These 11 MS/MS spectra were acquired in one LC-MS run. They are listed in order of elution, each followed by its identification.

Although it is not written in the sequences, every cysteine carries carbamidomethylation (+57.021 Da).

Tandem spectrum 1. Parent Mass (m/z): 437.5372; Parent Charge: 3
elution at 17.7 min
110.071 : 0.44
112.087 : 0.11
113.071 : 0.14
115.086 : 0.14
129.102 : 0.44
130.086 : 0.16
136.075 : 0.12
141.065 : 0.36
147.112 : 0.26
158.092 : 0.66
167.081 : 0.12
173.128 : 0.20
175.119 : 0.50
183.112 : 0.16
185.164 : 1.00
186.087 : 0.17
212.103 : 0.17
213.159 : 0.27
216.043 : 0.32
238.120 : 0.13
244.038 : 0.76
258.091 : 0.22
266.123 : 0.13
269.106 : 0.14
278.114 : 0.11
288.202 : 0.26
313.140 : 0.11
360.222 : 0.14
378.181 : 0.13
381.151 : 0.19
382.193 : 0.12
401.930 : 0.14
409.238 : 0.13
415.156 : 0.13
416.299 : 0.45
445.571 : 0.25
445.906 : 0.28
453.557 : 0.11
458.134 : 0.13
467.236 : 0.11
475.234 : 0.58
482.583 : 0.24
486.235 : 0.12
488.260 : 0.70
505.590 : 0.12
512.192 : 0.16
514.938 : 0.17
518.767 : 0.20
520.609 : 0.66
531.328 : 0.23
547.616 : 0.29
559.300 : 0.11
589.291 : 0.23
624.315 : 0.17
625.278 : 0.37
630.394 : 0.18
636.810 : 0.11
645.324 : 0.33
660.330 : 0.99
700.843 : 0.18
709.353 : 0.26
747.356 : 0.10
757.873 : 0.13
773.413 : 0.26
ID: IMHQDPNPCAK (0.90)
Fragment matches: 110.07 immonium H, 129.10 y1-H2O+, 130.09 y1-NH3+, 147.11 y1+, 238.12 y4++, 313.14 b5++, 378.18 y3+, 382.19 b3+, 475.23 y4+, 625.28 b5+

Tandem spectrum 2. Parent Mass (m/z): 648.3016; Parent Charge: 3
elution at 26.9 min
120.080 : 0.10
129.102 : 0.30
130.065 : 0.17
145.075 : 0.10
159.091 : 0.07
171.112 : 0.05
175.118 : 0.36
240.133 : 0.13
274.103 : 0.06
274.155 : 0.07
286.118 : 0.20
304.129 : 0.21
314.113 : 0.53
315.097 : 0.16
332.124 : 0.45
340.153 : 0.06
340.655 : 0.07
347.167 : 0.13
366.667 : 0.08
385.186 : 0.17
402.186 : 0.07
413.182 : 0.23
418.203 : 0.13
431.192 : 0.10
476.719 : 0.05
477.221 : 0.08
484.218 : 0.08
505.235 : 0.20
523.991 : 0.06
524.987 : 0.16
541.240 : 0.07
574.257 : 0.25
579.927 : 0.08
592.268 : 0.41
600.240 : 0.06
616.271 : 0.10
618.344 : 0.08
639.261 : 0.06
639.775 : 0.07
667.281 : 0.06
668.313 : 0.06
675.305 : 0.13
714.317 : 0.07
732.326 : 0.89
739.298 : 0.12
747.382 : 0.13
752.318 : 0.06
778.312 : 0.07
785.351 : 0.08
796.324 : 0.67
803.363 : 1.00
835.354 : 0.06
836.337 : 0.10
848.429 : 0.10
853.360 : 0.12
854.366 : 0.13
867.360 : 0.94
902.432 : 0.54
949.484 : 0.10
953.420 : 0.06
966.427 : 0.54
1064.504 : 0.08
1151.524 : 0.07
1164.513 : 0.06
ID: EKSDAFNSDTTEEDKVK (0.90)
Fragment matches: 120.08 immonium F, 129.10 y1-H2O+, 240.13 b2-H2O+, 431.19 b8-H2O++, 618.34 y5+, 747.38 y6+, 848.43 y7+, 949.48 y8+, 1064.50 y9+, 1151.52 y10+

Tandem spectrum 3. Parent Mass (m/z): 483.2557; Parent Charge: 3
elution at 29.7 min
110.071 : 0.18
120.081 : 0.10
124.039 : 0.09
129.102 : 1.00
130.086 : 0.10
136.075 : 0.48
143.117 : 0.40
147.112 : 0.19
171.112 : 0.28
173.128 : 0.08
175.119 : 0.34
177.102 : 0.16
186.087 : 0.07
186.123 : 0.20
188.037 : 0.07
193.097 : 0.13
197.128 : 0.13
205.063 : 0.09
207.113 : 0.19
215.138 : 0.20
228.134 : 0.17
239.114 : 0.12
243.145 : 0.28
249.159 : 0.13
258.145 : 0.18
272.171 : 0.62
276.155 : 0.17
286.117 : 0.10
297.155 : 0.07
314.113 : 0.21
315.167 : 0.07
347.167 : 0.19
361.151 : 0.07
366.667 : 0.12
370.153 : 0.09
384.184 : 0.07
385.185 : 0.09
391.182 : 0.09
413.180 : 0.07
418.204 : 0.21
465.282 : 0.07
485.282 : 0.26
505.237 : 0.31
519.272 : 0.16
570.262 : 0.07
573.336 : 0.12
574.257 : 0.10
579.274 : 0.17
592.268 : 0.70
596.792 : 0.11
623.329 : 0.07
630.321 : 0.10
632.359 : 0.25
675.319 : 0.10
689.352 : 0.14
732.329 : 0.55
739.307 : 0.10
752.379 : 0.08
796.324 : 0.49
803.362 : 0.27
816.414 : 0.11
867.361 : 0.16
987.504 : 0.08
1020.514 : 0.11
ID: GKEIDSSVLKDEK (0.90)
Fragment matches: 129.10 y1-H2O+, 130.09 y1-NH3+, 147.11 y1+, 186.12 b2+, 258.15 y2-H2O+, 276.16 y2+, 297.16 b3-H2O+, 315.17 b3+, 391.18 y3+, 519.27 y4+, 630.32 b6+, 632.36 y5+, 816.41 b8+, 1020.51 y9+

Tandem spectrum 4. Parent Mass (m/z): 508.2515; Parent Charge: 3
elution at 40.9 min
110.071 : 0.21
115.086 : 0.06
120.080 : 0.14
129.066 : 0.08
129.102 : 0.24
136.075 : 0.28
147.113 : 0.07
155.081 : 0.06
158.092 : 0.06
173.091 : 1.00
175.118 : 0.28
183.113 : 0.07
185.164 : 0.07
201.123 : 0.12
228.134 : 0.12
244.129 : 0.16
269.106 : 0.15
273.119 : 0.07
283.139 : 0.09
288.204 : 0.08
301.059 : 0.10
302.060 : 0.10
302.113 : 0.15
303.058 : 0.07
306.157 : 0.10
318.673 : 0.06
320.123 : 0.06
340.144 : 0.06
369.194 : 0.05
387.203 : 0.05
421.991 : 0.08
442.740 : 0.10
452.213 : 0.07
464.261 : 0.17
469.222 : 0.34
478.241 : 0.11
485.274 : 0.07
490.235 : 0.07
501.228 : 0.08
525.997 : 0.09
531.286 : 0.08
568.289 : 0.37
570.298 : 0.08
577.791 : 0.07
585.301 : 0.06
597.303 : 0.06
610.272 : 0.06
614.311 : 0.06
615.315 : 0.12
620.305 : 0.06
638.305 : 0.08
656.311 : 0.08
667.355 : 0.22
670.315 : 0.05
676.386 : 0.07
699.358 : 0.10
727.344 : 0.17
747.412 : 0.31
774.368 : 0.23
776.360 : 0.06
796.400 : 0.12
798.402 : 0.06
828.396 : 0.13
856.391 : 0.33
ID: NGRPSGSAEVVYMR (0.99)
Fragment matches: 136.08 immonium Y, 158.09 y1-NH3+, 175.12 y1+, 306.16 y2+, 469.22 y3+, 478.24 b10++, 568.29 y4+, 638.31 b7-H2O+, 656.31 b7+, 667.36 y5+, 727.34 b8+, 796.40 y6+, 828.40 a9+, 856.39 b9+

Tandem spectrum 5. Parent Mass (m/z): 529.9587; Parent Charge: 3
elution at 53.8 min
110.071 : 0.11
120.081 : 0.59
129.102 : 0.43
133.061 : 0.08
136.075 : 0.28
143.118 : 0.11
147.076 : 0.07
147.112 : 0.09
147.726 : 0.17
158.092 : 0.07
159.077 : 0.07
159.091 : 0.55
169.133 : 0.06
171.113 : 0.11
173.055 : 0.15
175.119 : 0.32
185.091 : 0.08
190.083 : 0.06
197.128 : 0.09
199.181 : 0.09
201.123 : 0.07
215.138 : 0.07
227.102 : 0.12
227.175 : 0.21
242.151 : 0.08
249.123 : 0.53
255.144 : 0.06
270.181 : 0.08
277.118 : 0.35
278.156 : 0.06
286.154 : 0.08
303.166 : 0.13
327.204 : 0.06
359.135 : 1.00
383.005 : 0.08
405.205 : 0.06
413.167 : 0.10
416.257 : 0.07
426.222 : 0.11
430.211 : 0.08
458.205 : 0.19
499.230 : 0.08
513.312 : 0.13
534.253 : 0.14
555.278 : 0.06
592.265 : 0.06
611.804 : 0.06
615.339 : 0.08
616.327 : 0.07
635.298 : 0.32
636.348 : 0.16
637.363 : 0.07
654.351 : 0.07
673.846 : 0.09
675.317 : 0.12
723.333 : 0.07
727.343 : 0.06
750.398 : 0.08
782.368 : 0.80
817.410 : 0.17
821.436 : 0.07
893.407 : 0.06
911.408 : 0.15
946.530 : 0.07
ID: KLPEADIANPLHNR (0.90)
Fragment matches: 110.07 immonium H, 158.09 y1-NH3+, 175.12 y1+, 426.22 y3+, 636.35 y5+, 654.35 b6+, 673.85 y12++, 750.40 y6+, 821.44 y7+

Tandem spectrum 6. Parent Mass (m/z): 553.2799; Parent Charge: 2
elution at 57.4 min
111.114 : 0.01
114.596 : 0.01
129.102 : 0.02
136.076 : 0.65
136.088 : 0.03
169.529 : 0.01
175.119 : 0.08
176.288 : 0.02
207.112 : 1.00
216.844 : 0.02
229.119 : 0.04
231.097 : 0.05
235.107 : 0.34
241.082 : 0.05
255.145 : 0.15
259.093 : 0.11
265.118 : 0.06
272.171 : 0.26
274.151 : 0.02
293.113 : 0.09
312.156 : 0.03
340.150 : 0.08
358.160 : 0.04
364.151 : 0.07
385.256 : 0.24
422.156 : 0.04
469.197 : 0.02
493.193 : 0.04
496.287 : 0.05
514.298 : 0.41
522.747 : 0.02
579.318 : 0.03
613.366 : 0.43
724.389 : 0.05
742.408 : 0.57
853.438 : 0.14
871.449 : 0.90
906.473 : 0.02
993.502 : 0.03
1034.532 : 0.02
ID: AYEEVELPR (0.99)
Fragment matches: 136.08 immonium Y, 175.12 y1+, 207.11 a2+, 229.12 internal EV, 231.10 internal EE-CO, 235.11 b2+, 241.08 internal EE-H2O, 255.15 y2-NH3+, 259.09 internal EE, 265.12 internal YE-CO, 272.17 y2+, 293.11 internal YE, 340.15 internal EEV-H2O, 358.16 internal EEV, 364.15 b3+, 385.26 y3+, 422.16 internal YEE, 493.19 b4+, 496.29 y4-H2O+, 514.30 y4+, 613.37 y5+, 742.41 y6+, 853.44 y7-H2O+, 871.45 y7+

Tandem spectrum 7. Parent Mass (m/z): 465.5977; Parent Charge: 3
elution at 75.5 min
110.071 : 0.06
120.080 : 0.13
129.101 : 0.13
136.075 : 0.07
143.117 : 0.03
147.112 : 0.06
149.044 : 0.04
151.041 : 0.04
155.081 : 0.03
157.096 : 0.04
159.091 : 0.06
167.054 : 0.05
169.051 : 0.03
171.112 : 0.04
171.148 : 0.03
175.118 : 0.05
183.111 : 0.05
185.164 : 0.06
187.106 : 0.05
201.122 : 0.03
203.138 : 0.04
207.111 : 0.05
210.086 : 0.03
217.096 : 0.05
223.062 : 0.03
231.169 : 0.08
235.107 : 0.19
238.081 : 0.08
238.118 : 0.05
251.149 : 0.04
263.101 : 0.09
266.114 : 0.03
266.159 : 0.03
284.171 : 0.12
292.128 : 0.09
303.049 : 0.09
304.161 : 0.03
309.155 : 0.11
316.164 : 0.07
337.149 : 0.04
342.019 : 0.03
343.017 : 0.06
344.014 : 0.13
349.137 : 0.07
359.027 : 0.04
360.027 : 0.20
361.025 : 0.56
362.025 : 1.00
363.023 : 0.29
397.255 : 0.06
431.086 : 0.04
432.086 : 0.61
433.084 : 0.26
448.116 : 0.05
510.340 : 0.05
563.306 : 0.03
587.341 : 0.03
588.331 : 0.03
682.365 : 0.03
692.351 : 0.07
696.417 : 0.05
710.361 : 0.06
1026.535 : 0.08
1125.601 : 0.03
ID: IGVVDSQWIIHK (0.90)
Fragment matches: 110.07 immonium H, 129.10 y1-H2O+, 143.12 a2+, 147.11 y1+, 159.09 immonium W, 171.11 b2+, 266.16 y2-H2O+, 284.17 y2+, 397.26 y3+, 510.34 y4+, 563.31 y9++, 696.42 y5+, 1026.54 y8+, 1125.60 y9+

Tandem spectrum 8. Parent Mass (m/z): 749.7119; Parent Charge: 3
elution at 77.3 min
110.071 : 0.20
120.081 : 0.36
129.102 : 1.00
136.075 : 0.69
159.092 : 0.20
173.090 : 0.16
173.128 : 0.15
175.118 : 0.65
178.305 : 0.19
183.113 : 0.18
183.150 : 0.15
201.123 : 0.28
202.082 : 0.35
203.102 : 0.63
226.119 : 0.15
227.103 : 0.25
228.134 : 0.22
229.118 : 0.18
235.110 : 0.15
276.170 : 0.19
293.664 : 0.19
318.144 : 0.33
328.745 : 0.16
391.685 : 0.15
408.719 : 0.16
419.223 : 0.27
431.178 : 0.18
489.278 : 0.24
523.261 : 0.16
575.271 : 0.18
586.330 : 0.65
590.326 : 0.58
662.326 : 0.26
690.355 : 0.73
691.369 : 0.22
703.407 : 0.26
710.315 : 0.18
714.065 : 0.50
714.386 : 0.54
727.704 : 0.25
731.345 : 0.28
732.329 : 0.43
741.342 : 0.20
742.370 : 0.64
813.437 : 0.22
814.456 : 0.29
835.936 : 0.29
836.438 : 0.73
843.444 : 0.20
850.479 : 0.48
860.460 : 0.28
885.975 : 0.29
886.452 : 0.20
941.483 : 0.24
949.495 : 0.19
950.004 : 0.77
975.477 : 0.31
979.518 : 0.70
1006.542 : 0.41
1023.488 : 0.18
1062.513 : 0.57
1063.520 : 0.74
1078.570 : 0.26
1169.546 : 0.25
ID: KLDNAAEPESNVEFLTQVSR (0.90)
Fragment matches: 120.08 immonium F, 175.12 y1+, 489.28 y4+, 590.33 y5+, 703.41 y6+, 742.37 b7+, 850.48 y7+, 979.52 y8+, 1169.55 b11+

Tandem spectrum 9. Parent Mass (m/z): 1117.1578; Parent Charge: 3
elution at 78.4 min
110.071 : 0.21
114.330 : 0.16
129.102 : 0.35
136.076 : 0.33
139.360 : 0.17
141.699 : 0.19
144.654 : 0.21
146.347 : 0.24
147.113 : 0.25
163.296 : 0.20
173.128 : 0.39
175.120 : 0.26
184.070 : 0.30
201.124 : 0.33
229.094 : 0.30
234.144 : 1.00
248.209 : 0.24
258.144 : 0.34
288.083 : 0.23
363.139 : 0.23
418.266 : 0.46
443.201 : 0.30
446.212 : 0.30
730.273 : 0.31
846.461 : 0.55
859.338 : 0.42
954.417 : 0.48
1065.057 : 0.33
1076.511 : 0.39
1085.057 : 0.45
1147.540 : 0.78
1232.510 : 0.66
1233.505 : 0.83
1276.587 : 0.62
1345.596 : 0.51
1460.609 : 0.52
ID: SLGLSDHDEYDLDGDNNNVEADDGEELAISK (0.90)
Fragment matches: 110.07 immonium H, 129.10 y1-H2O+, 136.08 immonium Y, 147.11 y1+, 173.13 a2+, 201.12 b2+, 229.09 internal NN, 234.14 y2+, 258.14 b3+, 288.08 internal DGD, 418.27 y4+, 846.46 y8+, 954.42 b9+, 1076.51 y10+, 1147.54 y11+, 1232.51 b11+, 1233.51 b11+ M+1, 1276.59 y12+, 1345.60 b12+, 1460.61 b13+

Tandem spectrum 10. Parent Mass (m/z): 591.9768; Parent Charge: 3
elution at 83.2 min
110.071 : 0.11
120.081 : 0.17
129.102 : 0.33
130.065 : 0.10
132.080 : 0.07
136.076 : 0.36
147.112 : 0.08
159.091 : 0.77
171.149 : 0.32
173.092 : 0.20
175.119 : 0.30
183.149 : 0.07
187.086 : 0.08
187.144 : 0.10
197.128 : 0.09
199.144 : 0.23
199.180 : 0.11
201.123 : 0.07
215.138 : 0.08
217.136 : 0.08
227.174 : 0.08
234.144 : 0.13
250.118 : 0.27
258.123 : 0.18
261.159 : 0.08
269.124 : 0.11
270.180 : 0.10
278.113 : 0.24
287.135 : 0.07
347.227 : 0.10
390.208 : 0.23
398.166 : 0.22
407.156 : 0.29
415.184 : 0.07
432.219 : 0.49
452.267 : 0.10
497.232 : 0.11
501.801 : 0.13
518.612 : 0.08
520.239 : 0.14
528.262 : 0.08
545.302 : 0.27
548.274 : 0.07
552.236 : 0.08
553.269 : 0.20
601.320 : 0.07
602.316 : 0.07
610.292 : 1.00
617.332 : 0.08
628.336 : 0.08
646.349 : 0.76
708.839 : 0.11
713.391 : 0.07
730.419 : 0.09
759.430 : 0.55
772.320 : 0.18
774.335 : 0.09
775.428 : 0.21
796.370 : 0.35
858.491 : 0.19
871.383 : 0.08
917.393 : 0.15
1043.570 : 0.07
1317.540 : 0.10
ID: YGHGIEDVKEWILSK (0.99)
Fragment matches: 110.07 immonium H, 129.10 y1-H2O+, 136.08 immonium Y, 147.11 y1+, 159.09 immonium W, 234.14 y2+, 347.23 y3+, 452.27 y7++, 501.80 y8++, 518.61 y13+++, 528.26 b5+, 772.32 b7+, 775.43 y6+, 871.38 b8+

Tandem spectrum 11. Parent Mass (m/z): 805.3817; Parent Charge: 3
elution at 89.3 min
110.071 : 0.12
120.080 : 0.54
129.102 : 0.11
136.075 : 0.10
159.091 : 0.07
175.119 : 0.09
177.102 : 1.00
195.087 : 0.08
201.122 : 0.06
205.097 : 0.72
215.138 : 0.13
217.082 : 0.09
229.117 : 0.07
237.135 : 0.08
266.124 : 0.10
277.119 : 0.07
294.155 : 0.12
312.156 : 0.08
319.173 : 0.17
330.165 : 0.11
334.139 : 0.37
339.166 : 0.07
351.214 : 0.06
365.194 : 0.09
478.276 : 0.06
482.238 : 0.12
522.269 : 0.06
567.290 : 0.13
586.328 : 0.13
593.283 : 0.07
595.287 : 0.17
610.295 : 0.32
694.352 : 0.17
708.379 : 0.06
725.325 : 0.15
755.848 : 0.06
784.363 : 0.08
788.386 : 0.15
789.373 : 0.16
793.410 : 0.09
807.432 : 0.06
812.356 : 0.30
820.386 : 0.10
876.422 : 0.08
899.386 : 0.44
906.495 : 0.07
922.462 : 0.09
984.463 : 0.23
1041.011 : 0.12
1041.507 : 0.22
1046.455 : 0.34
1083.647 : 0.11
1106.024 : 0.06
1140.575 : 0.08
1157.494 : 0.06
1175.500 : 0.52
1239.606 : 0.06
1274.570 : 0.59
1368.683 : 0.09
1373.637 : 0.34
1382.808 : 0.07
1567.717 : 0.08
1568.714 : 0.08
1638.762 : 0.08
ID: GFELSEIAGHVVEFSSDQYGSR (0.99)
Fragment matches: 110.07 immonium H, 120.08 immonium F, 136.08 immonium Y, 175.12 y1+, 177.10 a2+, 195.09 internal GH, 201.12 internal LS, 205.10 b2+, 217.08 internal SE, 229.12 internal VE, 237.14 internal HV, 266.12 internal AGH, 277.12 internal FE, 294.16 internal GHV, 312.16 internal ELS-H2O, 319.17 y3+, 330.17 internal ELS, 334.14 b3+, 365.19 internal AGHV, 482.24 y4+, 610.30 y5+, 725.33 y6+, 755.85 y13++, 784.36 y14++, 812.36 y7+, 876.42 y16++, 899.39 y8+, 984.46 y18++, 1041.01 y19++, 1041.51 b10+, 1046.46 y9+, 1140.58 b11+, 1157.49 y10-H2O+, 1175.50 y10+, 1274.57 y11+, 1368.68 b13+, 1373.64 y12+, 1567.72 y14+, 1568.71 y14+ M+1, 1638.76 y15+

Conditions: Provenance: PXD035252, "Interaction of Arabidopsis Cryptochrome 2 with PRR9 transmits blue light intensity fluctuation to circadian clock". Source species: Arabidopsis thaliana. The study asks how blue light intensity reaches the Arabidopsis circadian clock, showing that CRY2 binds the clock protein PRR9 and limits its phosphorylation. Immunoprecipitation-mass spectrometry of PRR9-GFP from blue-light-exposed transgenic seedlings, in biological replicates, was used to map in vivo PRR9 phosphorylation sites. Two-week-old PRR9:PRR9-GFP seedlings, 5 h blue light; GFP-Trap immunoprecipitation, on-bead trypsin digestion; 20 cm EASY-Spray C18 nanoLC, 75 min gradient; Orbitrap Fusion Lumos DDA with HCD; Proteome Discoverer 2.4 with phosphorylation as variable modification. Sample details: genotype: PRR9:PRR9-GFP transgenic; material: seedlings; treatment: blue light 40 µmol m-2 s-1; time: 5 h blue light from ZT0 (ZT5); medium: MS medium with 3% sucrose; extract: GFP-Trap immunoprecipitation of PRR9-GFP, on-bead trypsin digest. Protein digestion was performed with trypsin. Fragmentation by HCD; spectra measured on Orbitrap Fusion Lumos.